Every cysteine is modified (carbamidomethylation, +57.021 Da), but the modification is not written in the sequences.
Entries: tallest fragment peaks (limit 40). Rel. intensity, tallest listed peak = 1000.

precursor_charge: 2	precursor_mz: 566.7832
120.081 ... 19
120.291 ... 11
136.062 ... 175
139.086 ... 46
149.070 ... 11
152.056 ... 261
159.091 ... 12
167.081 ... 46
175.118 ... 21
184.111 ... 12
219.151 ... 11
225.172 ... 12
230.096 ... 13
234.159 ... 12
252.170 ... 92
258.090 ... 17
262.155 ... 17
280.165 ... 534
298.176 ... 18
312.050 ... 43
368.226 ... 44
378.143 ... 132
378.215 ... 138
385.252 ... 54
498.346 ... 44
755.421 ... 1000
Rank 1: S[+79.9663]PIPCLPLR
P(correct): 99%
Molecular formula: C47H82N13O15PS
Theoretical neutral mass: 1131.5512 Da
Share of listed intensity explained: 73%
Bond coverage: 4 of 8
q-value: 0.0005
Protein match: Lethal(3)malignant brain tumor-like protein 3 (L3MBTL3, Q96JM7)
Species: Homo sapiens
Matched peaks:
mz,ion
175.118,y(1) +R
385.252,y(3) +PL
498.346,y(4) +L
755.421,y(6) +PC
378.215,y(6)(2+)
378.143,b(3) +S[+79.9663]PI
368.226,y(3)-NH3
167.081,b(2)-H3PO4
280.165,b(3)-H3PO4
230.096,int(PC-CO)
258.090,int(PC)

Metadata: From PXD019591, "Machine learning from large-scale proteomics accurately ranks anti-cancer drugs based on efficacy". The sample analysed here came from Homo sapiens. The enzyme used for digestion was trypsin. The data come from Q Exactive Plus.